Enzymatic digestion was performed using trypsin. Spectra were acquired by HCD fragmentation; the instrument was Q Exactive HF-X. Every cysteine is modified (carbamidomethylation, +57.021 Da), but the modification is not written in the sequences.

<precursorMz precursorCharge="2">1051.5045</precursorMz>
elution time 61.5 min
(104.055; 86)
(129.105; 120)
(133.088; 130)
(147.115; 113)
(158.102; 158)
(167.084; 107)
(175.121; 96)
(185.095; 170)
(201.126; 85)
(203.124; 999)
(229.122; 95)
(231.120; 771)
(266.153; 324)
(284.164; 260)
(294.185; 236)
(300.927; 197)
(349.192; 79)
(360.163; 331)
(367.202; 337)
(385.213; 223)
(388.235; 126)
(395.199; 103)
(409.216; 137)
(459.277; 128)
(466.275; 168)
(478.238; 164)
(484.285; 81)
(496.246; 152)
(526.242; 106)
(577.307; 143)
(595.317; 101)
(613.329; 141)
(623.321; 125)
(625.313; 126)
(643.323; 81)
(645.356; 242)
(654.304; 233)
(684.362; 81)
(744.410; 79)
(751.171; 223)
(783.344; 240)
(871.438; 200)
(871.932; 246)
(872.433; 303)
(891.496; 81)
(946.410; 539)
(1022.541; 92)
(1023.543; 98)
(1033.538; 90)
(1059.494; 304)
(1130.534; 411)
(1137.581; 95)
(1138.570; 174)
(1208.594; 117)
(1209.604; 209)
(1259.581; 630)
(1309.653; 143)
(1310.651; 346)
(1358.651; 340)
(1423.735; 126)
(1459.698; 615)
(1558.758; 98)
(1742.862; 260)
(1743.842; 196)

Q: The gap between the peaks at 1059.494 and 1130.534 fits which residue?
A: The observed gap, 71.040, agrees with the residue mass of alanine (A), 71.037.

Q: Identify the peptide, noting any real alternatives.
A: MVEPSVTVEALYENMDFK (prob. 0.90)

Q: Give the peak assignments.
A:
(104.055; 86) immonium M
(129.105; 120) y(1)-H2O+
(133.088; 130) ?
(147.115; 113) y(1)+
(158.102; 158) ?
(167.084; 107) int. PS-H2O
(175.121; 96) ?
(185.095; 170) int. PS
(201.126; 85) int. VT
(203.124; 999) a(2)+
(229.122; 95) int. VE
(231.120; 771) b(2)+
(266.153; 324) int. PSV-H2O
(284.164; 260) int. PSV
(294.185; 236) y(2)+
(300.927; 197) ?
(349.192; 79) ?
(360.163; 331) b(3)+
(367.202; 337) ?
(385.213; 223) int. PSVT
(388.235; 126) ?
(395.199; 103) ?
(409.216; 137) y(3)+
(459.277; 128) ?
(466.275; 168) ?
(478.238; 164) ?
(484.285; 81) int. PSVTV
(496.246; 152) ?
(526.242; 106) b(5)-H2O+
(577.307; 143) ?
(595.317; 101) ?
(613.329; 141) int. PSVTVE
(623.321; 125) ?
(625.313; 126) b(6)-H2O+
(643.323; 81) b(6)+
(645.356; 242) ?
(654.304; 233) y(5)+
(684.362; 81) ?
(744.410; 79) ?
(751.171; 223) ?
(783.344; 240) y(6)+
(871.438; 200) ?
(871.932; 246) y(15)++
(872.433; 303) y(15)++ 13C
(891.496; 81) ?
(946.410; 539) y(7)+
(1022.541; 92) ?
(1023.543; 98) ?
(1033.538; 90) ?
(1059.494; 304) y(8)+
(1130.534; 411) y(9)+
(1137.581; 95) ?
(1138.570; 174) ?
(1208.594; 117) ?
(1209.604; 209) ?
(1259.581; 630) y(10)+
(1309.653; 143) ?
(1310.651; 346) ?
(1358.651; 340) y(11)+
(1423.735; 126) ?
(1459.698; 615) y(12)+
(1558.758; 98) y(13)+
(1742.862; 260) y(15)+
(1743.842; 196) ?

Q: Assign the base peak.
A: m/z 203.124 is labelled a(2)+, which refers to the first 2 residues (MV), charge 1+, minus CO.

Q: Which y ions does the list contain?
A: y1, y2, y3, y5, y6, y7, y8, y9, y10, y11, y12, y13 and y15.

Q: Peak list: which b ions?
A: b2, b3 and b6.

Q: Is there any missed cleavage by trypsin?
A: None present.